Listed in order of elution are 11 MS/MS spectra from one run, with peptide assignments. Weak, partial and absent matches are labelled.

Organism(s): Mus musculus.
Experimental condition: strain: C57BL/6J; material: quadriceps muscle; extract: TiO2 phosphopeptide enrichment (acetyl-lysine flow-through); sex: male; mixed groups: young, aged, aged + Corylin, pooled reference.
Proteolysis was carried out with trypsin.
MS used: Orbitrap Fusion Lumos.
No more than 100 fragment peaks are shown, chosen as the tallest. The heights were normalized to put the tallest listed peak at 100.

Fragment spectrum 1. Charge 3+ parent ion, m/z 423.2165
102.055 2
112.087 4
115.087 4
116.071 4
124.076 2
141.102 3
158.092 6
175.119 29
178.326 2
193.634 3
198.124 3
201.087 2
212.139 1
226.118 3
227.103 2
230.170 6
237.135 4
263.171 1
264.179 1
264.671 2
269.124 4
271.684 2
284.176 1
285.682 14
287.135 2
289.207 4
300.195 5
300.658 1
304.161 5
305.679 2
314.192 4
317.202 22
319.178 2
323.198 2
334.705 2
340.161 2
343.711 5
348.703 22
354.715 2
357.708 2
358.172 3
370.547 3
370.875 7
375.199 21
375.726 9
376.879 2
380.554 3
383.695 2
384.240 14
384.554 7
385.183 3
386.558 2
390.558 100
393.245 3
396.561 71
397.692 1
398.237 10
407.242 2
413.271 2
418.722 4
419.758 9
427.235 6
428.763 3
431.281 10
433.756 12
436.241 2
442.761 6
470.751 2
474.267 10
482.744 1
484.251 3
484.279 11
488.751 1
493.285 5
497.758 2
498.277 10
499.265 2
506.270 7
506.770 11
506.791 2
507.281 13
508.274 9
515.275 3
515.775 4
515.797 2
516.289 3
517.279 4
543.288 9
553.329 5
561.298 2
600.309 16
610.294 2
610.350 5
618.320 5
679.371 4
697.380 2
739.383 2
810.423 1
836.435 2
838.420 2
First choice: (tmt)-SPRGS(ph)VAER, very high
PTMs: a TMT 6/10/11-plex tag on the N-terminus and phosphorylation on S5
Bonds covered: 7 of 8
Marked peaks: y(1) = 175.119 | y(2) = 304.161 | y(3) = 375.199 | y(4) = 474.267 | b(1) = 317.202 | b(3)^2 = 285.682 | b(4)^2 = 314.192 | b(5)^2 = 397.692 | b(7)^2 = 482.744 | y(1)-17 = 158.092 | y(2)-17 = 287.135 | y(3)-17 = 358.172 | y(5)-98 = 543.288 | y(6)-98 = 600.309 | y(6)-98^2 = 300.658 | y(8)-98^2 = 427.235 | b(3)-17 = 553.329 | b(4)-17 = 610.350 | b(4)-17^2 = 305.679 | b(5)-98^2 = 348.703 | b(6)-98^2 = 398.237 | b(7)-98^2 = 433.756 | b(8)-98^2 = 498.277 | a(1) = 289.207 | precursor-98^3 = 390.558 | internal-AE = 201.087 | immonium E = 102.055 | immonium R-17 = 112.087 | cleaved tag = 230.170

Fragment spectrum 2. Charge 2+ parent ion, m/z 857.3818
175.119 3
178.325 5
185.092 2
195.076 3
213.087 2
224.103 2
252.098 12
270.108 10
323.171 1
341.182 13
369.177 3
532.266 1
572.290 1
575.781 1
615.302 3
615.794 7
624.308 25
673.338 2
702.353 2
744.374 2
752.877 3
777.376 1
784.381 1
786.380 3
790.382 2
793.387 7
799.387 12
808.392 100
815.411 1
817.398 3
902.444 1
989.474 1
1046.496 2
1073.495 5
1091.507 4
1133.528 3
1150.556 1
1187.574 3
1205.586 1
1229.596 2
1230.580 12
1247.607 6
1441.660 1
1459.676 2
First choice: (ac)-S(ph)TGVPSGSSAATGSNRR, moderate / (ac)-ST(ph)GVPSGSSAATGSNRR, very low
The doubt is over which residue is modified.
Marked peaks, assuming the first: y(1) = 175.119 | y(11)^2 = 532.266 | y(12) = 1150.556 | y(12)^2 = 575.781 | y(13) = 1247.607 | y(13)^2 = 624.308 | y(15)^2 = 702.353 | y(16)^2 = 752.877 | y(5)-17 = 572.290 | y(6)-17 = 673.338 | y(7)-17 = 744.374 | y(8)-17 = 815.411 | y(9)-17 = 902.444 | y(10)-17 = 989.474 | y(11)-17 = 1046.496 | y(12)-17 = 1133.528 | y(13)-18 = 1229.596 | y(13)-17 = 1230.580 | y(13)-18^2 = 615.302 | y(13)-17^2 = 615.794 | b(2)-98 = 213.087 | b(3)-98 = 270.108 | b(4)-98 = 369.177 | b(16)-98 = 1441.660 | precursor-98^2 = 808.392 | internal-PS = 185.092 | internal-GVPS = 341.182

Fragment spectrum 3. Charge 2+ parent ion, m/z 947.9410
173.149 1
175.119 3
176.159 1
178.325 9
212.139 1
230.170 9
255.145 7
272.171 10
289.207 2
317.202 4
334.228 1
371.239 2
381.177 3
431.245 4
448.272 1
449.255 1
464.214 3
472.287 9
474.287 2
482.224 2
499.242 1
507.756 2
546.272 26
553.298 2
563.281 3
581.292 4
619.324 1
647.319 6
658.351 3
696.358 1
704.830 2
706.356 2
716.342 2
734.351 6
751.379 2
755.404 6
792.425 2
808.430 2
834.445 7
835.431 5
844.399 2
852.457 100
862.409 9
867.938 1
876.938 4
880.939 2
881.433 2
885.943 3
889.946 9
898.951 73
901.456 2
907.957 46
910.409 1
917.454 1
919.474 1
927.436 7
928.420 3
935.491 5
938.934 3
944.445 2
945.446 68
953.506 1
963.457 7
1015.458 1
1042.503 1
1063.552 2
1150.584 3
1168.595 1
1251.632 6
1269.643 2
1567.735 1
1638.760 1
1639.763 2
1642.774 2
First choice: (tmt)-SNDTSQT(ph)PPGETVPR, very high
PTMs: a TMT 6/10/11-plex tag on the N-terminus and phosphorylation on T7
Bonds covered: 13 of 14
Marked peaks: y(1) = 175.119 | y(2) = 272.171 | y(3) = 371.239 | y(4) = 472.287 | y(6) = 658.351 | y(7) = 755.404 | y(8) = 852.457 | b(1) = 317.202 | b(2) = 431.245 | b(3) = 546.272 | b(4) = 647.319 | b(5) = 734.351 | b(6) = 862.409 | y(2)-17 = 255.145 | y(8)-18 = 834.445 | y(8)-17 = 835.431 | y(9)-98 = 935.491 | y(9)-18 = 1015.458 | y(10)-98 = 1063.552 | y(11)-98 = 1150.584 | y(12)-98 = 1251.632 | b(5)-18 = 716.342 | b(6)-18 = 844.399 | b(7)-98 = 945.446 | b(8)-98 = 1042.503 | a(1) = 289.207 | a(4) = 619.324 | a(5) = 706.356 | precursor-98^2 = 898.951 | precursor-18^2 = 938.934 | internal-PPGE = 381.177 | internal-PPGET = 482.224 | internal-PPGETV = 581.292 | cleaved tag = 230.170

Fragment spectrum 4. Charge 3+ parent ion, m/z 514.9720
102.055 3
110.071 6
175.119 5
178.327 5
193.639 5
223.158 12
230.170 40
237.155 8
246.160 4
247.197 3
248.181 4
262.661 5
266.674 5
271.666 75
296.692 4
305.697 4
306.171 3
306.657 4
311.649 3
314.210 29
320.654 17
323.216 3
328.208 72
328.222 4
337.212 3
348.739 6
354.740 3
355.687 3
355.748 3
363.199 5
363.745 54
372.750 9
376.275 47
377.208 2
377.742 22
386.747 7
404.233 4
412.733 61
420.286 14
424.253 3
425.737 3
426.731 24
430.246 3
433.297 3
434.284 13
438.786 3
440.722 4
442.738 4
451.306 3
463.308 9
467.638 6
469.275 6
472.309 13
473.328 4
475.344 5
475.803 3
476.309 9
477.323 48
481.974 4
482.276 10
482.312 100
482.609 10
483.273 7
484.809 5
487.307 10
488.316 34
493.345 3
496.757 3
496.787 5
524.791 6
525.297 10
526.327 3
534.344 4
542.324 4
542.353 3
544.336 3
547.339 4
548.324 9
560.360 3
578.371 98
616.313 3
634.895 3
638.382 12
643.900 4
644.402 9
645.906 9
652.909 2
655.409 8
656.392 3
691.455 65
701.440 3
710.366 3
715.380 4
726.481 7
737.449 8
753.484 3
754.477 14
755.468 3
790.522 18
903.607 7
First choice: (tmt)-RSS(ph)LVITTK(tmt), high
PTMs: a TMT 6/10/11-plex tag on the N-terminus, phosphorylation on S3 and a TMT 6/10/11-plex tag on K9
Bonds covered: 8 of 8
Marked peaks: y(1) = 376.275 | y(2) = 477.323 | y(3) = 578.371 | y(4) = 691.455 | y(5) = 790.522 | y(6) = 903.607 | b(1)^2 = 193.639 | b(2)^2 = 237.155 | b(3)^2 = 320.654 | b(5)^2 = 426.731 | b(6)^2 = 483.273 | y(3)-18 = 560.360 | b(3)-98 = 542.324 | b(3)-98^2 = 271.666 | b(3)-18^2 = 311.649 | b(4)-98 = 655.409 | b(4)-98^2 = 328.208 | b(5)-98 = 754.477 | b(5)-98^2 = 377.742 | b(6)-98^2 = 434.284 | b(7)-98^2 = 484.809 | b(7)-18^2 = 524.791 | precursor-98^3 = 482.312 | cleaved tag = 230.170

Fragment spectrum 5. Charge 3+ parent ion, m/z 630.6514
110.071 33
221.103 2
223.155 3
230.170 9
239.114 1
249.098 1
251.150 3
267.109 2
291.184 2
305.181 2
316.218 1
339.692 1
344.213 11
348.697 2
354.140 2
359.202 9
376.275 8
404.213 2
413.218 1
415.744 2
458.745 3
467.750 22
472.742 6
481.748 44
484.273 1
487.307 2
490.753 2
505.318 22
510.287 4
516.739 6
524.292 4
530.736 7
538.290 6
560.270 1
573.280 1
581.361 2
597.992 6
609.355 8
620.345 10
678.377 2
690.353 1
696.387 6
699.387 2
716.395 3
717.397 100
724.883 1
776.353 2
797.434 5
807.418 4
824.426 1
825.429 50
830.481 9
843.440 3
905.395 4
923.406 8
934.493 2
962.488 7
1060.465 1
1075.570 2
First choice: (tmt)-NPS(ph)VSEHLPDEK(tmt), very high
PTMs: a TMT 6/10/11-plex tag on the N-terminus, phosphorylation on S3 and a TMT 6/10/11-plex tag on K12
Bonds covered: 7 of 11
Marked peaks: y(1) = 376.275 | y(2) = 505.318 | y(3) = 620.345 | y(4) = 717.397 | y(4)^2 = 359.202 | y(5) = 830.481 | y(5)^2 = 415.744 | y(6)^2 = 484.273 | b(1) = 344.213 | b(6) = 923.406 | b(7) = 1060.465 | b(7)^2 = 530.736 | y(2)-18 = 487.307 | y(4)-18 = 699.387 | y(11)-98^2 = 724.883 | b(3)-98 = 510.287 | b(4)-98 = 609.355 | b(5)-98 = 696.387 | b(5)-18 = 776.353 | b(6)-98 = 825.429 | b(6)-18 = 905.395 | b(7)-98 = 962.488 | b(7)-98^2 = 481.748 | b(8)-98 = 1075.570 | b(8)-98^2 = 538.290 | a(1) = 316.218 | precursor-98^3 = 597.992 | internal-HL-28 = 223.155 | internal-EH-28 = 239.114 | internal-EH-18 = 249.098 | internal-HL = 251.150 | internal-EH = 267.109 | internal-SEH = 354.140 | immonium H = 110.071 | cleaved tag = 230.170

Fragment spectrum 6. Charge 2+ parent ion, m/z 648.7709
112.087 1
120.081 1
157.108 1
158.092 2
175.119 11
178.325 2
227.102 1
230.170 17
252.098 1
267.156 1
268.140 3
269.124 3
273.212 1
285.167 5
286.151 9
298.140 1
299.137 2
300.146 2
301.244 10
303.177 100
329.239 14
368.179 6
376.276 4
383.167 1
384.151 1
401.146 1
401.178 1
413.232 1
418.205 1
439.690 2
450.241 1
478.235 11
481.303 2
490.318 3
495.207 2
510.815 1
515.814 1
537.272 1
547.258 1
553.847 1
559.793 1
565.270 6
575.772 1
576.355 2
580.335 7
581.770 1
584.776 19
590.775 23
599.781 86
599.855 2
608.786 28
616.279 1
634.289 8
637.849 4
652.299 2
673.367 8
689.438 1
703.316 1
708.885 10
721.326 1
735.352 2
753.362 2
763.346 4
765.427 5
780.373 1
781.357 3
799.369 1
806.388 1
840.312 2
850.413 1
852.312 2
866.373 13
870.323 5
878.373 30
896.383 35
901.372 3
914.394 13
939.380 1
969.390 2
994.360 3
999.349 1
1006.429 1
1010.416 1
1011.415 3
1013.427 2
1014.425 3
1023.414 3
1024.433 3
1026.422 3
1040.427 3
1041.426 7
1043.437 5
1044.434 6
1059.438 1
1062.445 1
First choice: (tmt)-VC(mmts)S(ph)SFDQR, high
PTMs: a TMT 6/10/11-plex tag on the N-terminus, methylthio (MMTS) blocking on C2 and phosphorylation on S3
Bonds covered: 7 of 7
Marked peaks: y(1) = 175.119 | y(2) = 303.177 | y(3) = 418.205 | y(4) = 565.270 | y(5) = 652.299 | b(1) = 329.239 | b(2) = 478.235 | b(6) = 994.360 | y(1)-18 = 157.108 | y(1)-17 = 158.092 | y(2)-18 = 285.167 | y(2)-17 = 286.151 | y(3)-17 = 401.178 | y(6)-98 = 721.326 | y(6)-18^2 = 401.146 | y(7)-98 = 870.323 | b(3)-98 = 547.258 | b(4)-98 = 634.289 | b(5)-98 = 781.357 | b(6)-98 = 896.383 | b(7)-98 = 1024.433 | a(1) = 301.244 | a(2) = 450.241 | precursor-98^2 = 599.781 | immonium R-17 = 112.087 | immonium F = 120.081 | cleaved tag = 230.170

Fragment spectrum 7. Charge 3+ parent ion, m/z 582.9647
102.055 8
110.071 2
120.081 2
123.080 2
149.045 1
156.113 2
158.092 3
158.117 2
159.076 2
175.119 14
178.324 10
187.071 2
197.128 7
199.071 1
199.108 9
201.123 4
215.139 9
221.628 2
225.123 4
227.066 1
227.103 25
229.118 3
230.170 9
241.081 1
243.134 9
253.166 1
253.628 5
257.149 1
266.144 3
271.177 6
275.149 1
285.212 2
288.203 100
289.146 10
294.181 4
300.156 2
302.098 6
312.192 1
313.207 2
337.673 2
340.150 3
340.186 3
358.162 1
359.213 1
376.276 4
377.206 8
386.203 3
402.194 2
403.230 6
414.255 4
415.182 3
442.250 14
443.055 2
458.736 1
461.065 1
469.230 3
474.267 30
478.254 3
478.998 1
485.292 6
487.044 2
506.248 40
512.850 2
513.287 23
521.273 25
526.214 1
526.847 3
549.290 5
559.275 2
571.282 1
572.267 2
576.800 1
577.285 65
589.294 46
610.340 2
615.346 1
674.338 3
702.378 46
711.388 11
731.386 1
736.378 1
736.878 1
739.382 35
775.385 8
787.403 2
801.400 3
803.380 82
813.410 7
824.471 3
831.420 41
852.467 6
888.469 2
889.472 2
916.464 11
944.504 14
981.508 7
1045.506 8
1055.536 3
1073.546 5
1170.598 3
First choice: (tmt)-M(ox)EAPEIELDADLR, very high
PTMs: a TMT 6/10/11-plex tag on the N-terminus and oxidation on M1
Bonds covered: 12 of 12
Marked peaks: y(1) = 175.119 | y(2) = 288.203 | y(3) = 403.230 | y(4) = 474.267 | y(5) = 589.294 | y(6) = 702.378 | y(7) = 831.420 | y(8) = 944.504 | y(9) = 1073.546 | y(10) = 1170.598 | b(1) = 377.206 | b(2) = 506.248 | b(3) = 577.285 | b(4) = 674.338 | b(5) = 803.380 | b(6) = 916.464 | b(7) = 1045.506 | y(1)-17 = 158.092 | y(2)-17 = 271.177 | y(3)-17 = 386.203 | y(5)-18 = 571.282 | y(5)-17 = 572.267 | y(7)-18 = 813.410 | y(9)-18 = 1055.536 | y(10)-18^2 = 576.800 | b(2)-64 = 442.250 | b(3)-64 = 513.287 | b(3)-18 = 559.275 | b(4)-64 = 610.340 | b(5)-64 = 739.382 | b(6)-64 = 852.467 | b(7)-64 = 981.508 | a(2) = 478.254 | a(3) = 549.290 | a(5) = 775.385 | a(6) = 888.469 | internal-DA-28 = 159.076 | internal-DA = 187.071 | internal-PE-28 = 199.108 | internal-LD-28 = 201.123 | internal-EI-28 = 215.139 | internal-EI-18 = 225.123 | internal-PE = 227.103 | internal-LD = 229.118 | internal-EI = 243.134 | internal-LDA = 300.156 | internal-DAD = 302.098 | internal-ELD-18 = 340.150 | internal-PEI = 340.186 | internal-ELD = 358.162 | internal-LDAD = 415.182 | internal-PEIE = 469.230 | immonium E = 102.055 | cleaved tag = 230.170 | a(6)+i = 889.472

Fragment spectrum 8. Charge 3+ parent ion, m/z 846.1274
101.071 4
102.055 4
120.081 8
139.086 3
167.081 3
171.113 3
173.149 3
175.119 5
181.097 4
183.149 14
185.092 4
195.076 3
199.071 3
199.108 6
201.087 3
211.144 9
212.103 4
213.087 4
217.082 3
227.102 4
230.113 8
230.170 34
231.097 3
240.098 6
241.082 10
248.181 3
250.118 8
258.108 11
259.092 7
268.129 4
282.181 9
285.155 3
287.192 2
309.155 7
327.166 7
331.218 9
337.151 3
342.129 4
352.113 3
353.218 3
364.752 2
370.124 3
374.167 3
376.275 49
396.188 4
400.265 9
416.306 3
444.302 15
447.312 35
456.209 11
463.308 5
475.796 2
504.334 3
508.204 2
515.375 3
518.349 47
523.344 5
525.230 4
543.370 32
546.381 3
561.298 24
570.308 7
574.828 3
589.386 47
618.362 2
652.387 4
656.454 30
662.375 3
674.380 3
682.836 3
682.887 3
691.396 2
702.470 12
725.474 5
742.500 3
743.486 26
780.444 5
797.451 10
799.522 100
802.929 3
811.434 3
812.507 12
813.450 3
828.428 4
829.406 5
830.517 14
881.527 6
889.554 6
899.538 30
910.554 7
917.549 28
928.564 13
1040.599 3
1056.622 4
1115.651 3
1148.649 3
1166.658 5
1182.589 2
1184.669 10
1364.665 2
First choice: (tmt)-TLVLSSSPTS(ph)PTQEPLAAAK(tmt), high
PTMs: a TMT 6/10/11-plex tag on the N-terminus, phosphorylation on S10 and a TMT 6/10/11-plex tag on K20
Bonds covered: 16 of 19
Marked peaks: y(1) = 376.275 | y(2) = 447.312 | y(3) = 518.349 | y(4) = 589.386 | y(5) = 702.470 | y(6) = 799.522 | y(6)^2 = 400.265 | y(7) = 928.564 | y(8) = 1056.622 | b(1) = 331.218 | b(2) = 444.302 | b(3) = 543.370 | b(4) = 656.454 | b(5) = 743.486 | b(6) = 830.517 | b(7) = 917.549 | b(9) = 1115.651 | y(7)-18 = 910.554 | y(11)-98^2 = 662.375 | b(5)-18 = 725.474 | b(6)-18 = 812.507 | b(7)-18 = 899.538 | b(10)-98 = 1184.669 | a(2) = 416.306 | a(3) = 515.375 | a(7) = 889.554 | internal-SP-18 = 167.081 | internal-PT-28 = 171.113 | internal-PT-18 = 181.097 | internal-PL-28 = 183.149 | internal-SP = 185.092 | internal-PT = 199.108 | internal-PL = 211.144 | internal-TQ-18 = 212.103 | internal-EP = 227.102 | internal-TQ = 230.113 | internal-QE-18 = 240.098 | internal-QE = 258.108 | internal-PLA = 282.181 | internal-PTQ-18 = 309.155 | internal-PTQ = 327.166 | internal-PLAA = 353.218 | internal-PTQE = 456.209 | immonium Q = 101.071 | immonium E = 102.055 | cleaved tag = 230.170

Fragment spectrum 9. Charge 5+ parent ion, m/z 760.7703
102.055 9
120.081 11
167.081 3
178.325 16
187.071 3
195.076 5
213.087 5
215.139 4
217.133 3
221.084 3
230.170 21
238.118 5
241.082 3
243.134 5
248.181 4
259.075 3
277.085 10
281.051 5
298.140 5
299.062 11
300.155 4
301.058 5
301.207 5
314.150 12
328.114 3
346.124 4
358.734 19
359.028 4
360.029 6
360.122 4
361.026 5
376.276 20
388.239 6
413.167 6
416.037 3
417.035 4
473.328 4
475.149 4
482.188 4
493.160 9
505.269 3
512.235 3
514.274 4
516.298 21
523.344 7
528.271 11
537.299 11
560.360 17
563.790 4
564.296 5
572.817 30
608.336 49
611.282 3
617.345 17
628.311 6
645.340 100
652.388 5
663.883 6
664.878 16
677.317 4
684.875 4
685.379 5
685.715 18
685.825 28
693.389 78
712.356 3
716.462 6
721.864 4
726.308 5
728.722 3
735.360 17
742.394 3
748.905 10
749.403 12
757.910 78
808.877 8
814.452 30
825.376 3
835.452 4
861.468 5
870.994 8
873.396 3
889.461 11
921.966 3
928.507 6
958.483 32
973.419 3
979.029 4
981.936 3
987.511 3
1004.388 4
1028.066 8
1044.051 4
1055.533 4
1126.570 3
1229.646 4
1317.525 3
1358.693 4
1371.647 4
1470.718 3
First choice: (tmt)-ASQEPFS(ph)PAEDVM(ox)ETDLLEGLAANQDRPSK(tmt), very high
PTMs: a TMT 6/10/11-plex tag on the N-terminus, phosphorylation on S7, oxidation on M13 and a TMT 6/10/11-plex tag on K30
Bonds covered: 19 of 29
Marked peaks: y(1) = 376.276 | y(3) = 560.360 | y(4) = 716.462 | y(4)^2 = 358.734 | y(7)^2 = 537.299 | y(8)^2 = 572.817 | y(9)^2 = 608.336 | y(10)^2 = 664.878 | y(11)^2 = 693.389 | y(12)^2 = 757.910 | y(13)^2 = 814.452 | y(14)^2 = 870.994 | y(15)^2 = 928.507 | y(16)^2 = 979.029 | b(1) = 301.207 | b(2) = 388.239 | b(3) = 516.298 | b(4) = 645.340 | b(5) = 742.394 | b(6) = 889.461 | y(11)-17^2 = 684.875 | y(12)-18^2 = 748.905 | y(12)-17^2 = 749.403 | b(4)-17 = 628.311 | b(7)-98 = 958.483 | b(8)-98 = 1055.533 | b(9)-98 = 1126.570 | a(4) = 617.345 | a(6) = 861.468 | internal-EG = 187.071 | internal-LE-28 = 215.139 | internal-LE = 243.134 | internal-M(ox)E-18 = 259.075 | internal-M(ox)E = 277.085 | internal-PAE = 298.140 | internal-LEG = 300.155 | internal-ETD-18 = 328.114 | internal-ETD = 346.124 | internal-PAED = 413.167 | internal-M(ox)ETD = 493.160 | internal-PAEDV = 512.235 | immonium E = 102.055 | immonium F = 120.081 | cleaved tag = 230.170 | y(11)-17^2+i = 685.379

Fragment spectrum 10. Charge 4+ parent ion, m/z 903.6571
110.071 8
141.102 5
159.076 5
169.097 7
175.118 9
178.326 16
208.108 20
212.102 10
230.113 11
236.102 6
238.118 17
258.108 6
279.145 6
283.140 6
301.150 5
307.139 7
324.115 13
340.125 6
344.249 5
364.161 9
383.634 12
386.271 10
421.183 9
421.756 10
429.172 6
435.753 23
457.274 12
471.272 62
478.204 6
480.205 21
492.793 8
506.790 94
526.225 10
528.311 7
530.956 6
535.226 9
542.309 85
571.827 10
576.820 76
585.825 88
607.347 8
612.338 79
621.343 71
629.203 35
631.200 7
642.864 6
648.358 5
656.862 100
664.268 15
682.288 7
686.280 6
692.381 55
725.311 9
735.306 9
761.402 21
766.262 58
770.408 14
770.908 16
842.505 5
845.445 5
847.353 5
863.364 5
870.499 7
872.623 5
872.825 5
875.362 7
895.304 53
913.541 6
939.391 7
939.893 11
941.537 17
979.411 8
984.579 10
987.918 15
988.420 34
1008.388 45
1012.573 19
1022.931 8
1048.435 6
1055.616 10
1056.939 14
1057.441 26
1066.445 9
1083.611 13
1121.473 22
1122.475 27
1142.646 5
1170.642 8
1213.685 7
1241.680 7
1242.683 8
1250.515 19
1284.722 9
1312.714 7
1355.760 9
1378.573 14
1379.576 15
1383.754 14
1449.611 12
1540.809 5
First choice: (tmt)-RPAASSAAAASAAASS(ph)PAGGGGEAQELLEHC(mmts)GVC(mmts)R, high / (tmt)-RPAASSAAAASAAAS(ph)SPAGGGGEAQELLEHC(mmts)GVC(mmts)R, very low
The doubt is over which residue is modified.
PTMs: a TMT 6/10/11-plex tag on the N-terminus, phosphorylation on S16, methylthio (MMTS) blocking on C31 and methylthio (MMTS) blocking on C34
Bonds covered: 23 of 34
Marked peaks, assuming the first: y(1) = 175.118 | y(2) = 324.115 | y(4) = 480.205 | y(5) = 629.203 | y(6) = 766.262 | y(6)^2 = 383.634 | y(7) = 895.304 | y(8) = 1008.388 | y(9) = 1121.473 | y(10) = 1250.515 | y(11) = 1378.573 | y(12) = 1449.611 | y(12)^2 = 725.311 | y(16)^2 = 875.362 | y(18)^2 = 939.391 | y(19)^2 = 987.918 | b(1) = 386.271 | b(7) = 870.499 | b(7)^2 = 435.753 | b(8) = 941.537 | b(8)^2 = 471.272 | b(9) = 1012.573 | b(9)^2 = 506.790 | b(10) = 1083.611 | b(10)^2 = 542.309 | b(11) = 1170.642 | b(11)^2 = 585.825 | b(12) = 1241.680 | b(12)^2 = 621.343 | b(13) = 1312.714 | b(13)^2 = 656.862 | b(14) = 1383.754 | b(14)^2 = 692.381 | y(19)-17^2 = 979.411 | b(11)-18^2 = 576.820 | b(12)-18^2 = 612.338 | b(16)-98^2 = 770.408 | a(7) = 842.505 | a(8) = 913.541 | a(9) = 984.579 | a(10) = 1055.616 | a(11) = 1142.646 | a(12) = 1213.685 | a(13) = 1284.722 | a(14) = 1355.760 | internal-PA-28 = 141.102 | internal-AS = 159.076 | internal-PA = 169.097 | internal-AAS-18 = 212.102 | internal-AAS = 230.113 | internal-QE = 258.108 | internal-PAGG = 283.140 | internal-SAAA = 301.150 | immonium H = 110.071 | b(16)-98^2+i = 770.908 | y(18)^2+i = 939.893 | y(19)^2+i = 988.420 | y(9)+i = 1122.475 | b(12)+i = 1242.683 | y(11)+i = 1379.576

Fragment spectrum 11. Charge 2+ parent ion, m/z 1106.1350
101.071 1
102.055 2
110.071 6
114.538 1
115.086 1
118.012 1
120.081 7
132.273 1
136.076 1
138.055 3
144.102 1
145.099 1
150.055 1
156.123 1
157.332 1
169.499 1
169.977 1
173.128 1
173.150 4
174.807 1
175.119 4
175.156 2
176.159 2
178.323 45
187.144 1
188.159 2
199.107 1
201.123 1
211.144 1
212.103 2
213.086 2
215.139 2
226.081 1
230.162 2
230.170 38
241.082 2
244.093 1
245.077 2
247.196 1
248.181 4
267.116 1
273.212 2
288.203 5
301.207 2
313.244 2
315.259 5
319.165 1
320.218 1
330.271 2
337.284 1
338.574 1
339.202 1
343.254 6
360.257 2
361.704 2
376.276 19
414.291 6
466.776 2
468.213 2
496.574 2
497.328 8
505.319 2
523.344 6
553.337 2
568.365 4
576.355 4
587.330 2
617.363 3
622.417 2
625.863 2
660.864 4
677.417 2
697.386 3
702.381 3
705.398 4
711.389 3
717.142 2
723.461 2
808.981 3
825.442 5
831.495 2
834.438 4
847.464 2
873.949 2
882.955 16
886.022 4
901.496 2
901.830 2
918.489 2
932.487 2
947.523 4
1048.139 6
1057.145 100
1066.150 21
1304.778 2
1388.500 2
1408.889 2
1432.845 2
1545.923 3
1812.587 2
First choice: (tmt)-LAT(ph)ALQK(tmt)LEEAEK(tmt), very high
PTMs: a TMT 6/10/11-plex tag on the N-terminus, phosphorylation on T3, a TMT 6/10/11-plex tag on K7 and a TMT 6/10/11-plex tag on K13
Bonds covered: 12 of 12
Marked peaks: y(1) = 376.276 | y(2) = 505.319 | y(3) = 576.355 | y(4) = 705.398 | y(5) = 834.438 | y(6) = 947.523 | y(7) = 1304.778 | y(8) = 1432.845 | y(9) = 1545.923 | y(10)^2 = 808.981 | b(1) = 343.254 | b(2) = 414.291 | y(12)-98^2 = 886.022 | b(3)-98 = 497.328 | b(4)-98 = 568.365 | b(9)-98 = 1408.889 | a(1) = 315.259 | precursor-98^2 = 1057.145 | immonium Q = 101.071 | immonium E = 102.055 | cleaved tag = 230.170